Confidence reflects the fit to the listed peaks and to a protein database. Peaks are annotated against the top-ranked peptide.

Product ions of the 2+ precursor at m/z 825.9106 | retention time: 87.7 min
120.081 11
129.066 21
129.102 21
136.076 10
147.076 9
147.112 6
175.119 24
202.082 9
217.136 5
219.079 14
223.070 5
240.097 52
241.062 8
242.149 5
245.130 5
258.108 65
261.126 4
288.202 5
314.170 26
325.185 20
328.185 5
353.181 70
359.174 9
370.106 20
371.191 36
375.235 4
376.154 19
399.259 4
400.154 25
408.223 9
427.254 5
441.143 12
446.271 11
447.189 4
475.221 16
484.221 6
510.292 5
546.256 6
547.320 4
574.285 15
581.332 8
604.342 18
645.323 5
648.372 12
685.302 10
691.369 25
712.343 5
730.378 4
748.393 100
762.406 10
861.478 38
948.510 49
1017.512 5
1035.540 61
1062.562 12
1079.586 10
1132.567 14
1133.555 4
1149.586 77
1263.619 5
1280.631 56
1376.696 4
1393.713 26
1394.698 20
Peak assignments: 748.393 -> y8, 1149.586 -> y12, 353.181 -> b3-H2O, 258.108 -> b2, 1035.540 -> y11, 1280.631 -> y13, 240.097 -> b2-H2O, 948.510 -> y10, 861.478 -> y9, 371.191 -> b3, 1393.713 -> y14, 691.369 -> y7, 175.119 -> y1, 604.342 -> y6, 1132.567 -> y12-NH3, 446.271 -> y4, 685.302 -> b6-H2O, 202.082 -> int. NS, 359.174 -> int. LMN, 484.221 -> b4-H2O, 217.136 -> int. LM-CO, 242.149 -> int. QL, 245.130 -> int. LM, 288.202 -> y2, 375.235 -> y3, 547.320 -> y5, 1376.696 -> y14-NH3, 730.378 -> y8-H2O
Likeliest peptide: EQLMNSSLGSGTASLR
Estimated confidence: high
Elemental formula: C66H115N21O26S; Theoretical neutral mass: 1649.8043 Da; Precursor mass error: +1.4 ppm; Intensity explained: 67%; Bond coverage: 14 of 15; Protein match: Disks large homolog 4 (Dlg4, Q62108); Residues: 409-424; Organism: Mus musculus; Observed mass: 1649.807 Da

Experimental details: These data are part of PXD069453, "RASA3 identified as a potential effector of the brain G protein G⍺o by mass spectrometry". organism=Mus musculus. Sample details: material: whole brain lysate immunoprecipitate; treatment: anti-Gαo IP, GTPγS; dose: 100 µM nucleotide; extract: gel plug in-gel tryptic digest. The sample was digested using trypsin. The mass spectrometer used was Q Exactive Plus, with HCD as the fragmentation method.